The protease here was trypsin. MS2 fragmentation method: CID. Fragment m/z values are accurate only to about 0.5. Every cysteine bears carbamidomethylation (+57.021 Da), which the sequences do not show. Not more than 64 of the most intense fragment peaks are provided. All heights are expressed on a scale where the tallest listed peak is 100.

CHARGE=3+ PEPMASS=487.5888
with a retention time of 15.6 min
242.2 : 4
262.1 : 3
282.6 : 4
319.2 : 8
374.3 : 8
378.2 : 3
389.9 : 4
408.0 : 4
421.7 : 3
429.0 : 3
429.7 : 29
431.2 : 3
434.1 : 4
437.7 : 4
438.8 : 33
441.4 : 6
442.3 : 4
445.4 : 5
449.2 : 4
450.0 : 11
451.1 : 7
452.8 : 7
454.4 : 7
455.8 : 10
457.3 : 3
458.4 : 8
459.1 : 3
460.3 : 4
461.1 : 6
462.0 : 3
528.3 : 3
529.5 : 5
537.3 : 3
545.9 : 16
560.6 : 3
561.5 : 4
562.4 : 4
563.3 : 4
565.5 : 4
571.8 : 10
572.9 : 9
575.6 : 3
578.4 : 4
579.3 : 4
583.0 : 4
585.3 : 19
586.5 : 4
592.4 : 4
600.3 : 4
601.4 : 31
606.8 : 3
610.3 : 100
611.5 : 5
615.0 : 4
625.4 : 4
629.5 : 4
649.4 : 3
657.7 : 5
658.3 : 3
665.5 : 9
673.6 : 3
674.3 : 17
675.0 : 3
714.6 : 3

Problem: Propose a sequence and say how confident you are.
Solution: LKEVDEGQKDTAK
Chance of being right: 0.99

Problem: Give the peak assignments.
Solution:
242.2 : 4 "b2"
262.1 : 3 "?"
282.6 : 4 "?"
319.2 : 8 "y3"
374.3 : 8 "y7++"
378.2 : 3 "?"
389.9 : 4 "?"
408.0 : 4 "?"
421.7 : 3 "?"
429.0 : 3 "?"
429.7 : 29 "y8-H2O++"
431.2 : 3 "?"
434.1 : 4 "y4"
437.7 : 4 "?"
438.8 : 33 "y8++"
441.4 : 6 "?"
442.3 : 4 "?"
445.4 : 5 "?"
449.2 : 4 "?"
450.0 : 11 "y12+++ or b8++"
451.1 : 7 "?"
452.8 : 7 "?"
454.4 : 7 "?"
455.8 : 10 "?"
457.3 : 3 "?"
458.4 : 8 "?"
459.1 : 3 "?"
460.3 : 4 "?"
461.1 : 6 "?"
462.0 : 3 "?"
528.3 : 3 "?"
529.5 : 5 "?"
537.3 : 3 "?"
545.9 : 16 "y10++"
560.6 : 3 "?"
561.5 : 4 "?"
562.4 : 4 "y5"
563.3 : 4 "?"
565.5 : 4 "?"
571.8 : 10 "b10++"
572.9 : 9 "?"
575.6 : 3 "?"
578.4 : 4 "?"
579.3 : 4 "?"
583.0 : 4 "?"
585.3 : 19 "b5"
586.5 : 4 "?"
592.4 : 4 "?"
600.3 : 4 "?"
601.4 : 31 "y11-H2O++"
606.8 : 3 "?"
610.3 : 100 "y11++"
611.5 : 5 "?"
615.0 : 4 "?"
625.4 : 4 "?"
629.5 : 4 "?"
649.4 : 3 "?"
657.7 : 5 "?"
658.3 : 3 "?"
665.5 : 9 "y12-H2O++"
673.6 : 3 "?"
674.3 : 17 "y12++"
675.0 : 3 "?"
714.6 : 3 "?"

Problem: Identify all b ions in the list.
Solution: b2, b5 and b10.

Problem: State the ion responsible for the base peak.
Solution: The peak at m/z 610.3 belongs to y11++, i.e. the last 11 residues (EVDEGQKDTAK), charge 2+.

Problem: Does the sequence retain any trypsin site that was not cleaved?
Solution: 2, C-terminal to K2 and K9.

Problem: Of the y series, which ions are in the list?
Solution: y3, y4, y5, y7, y8, y10, y11 and y12.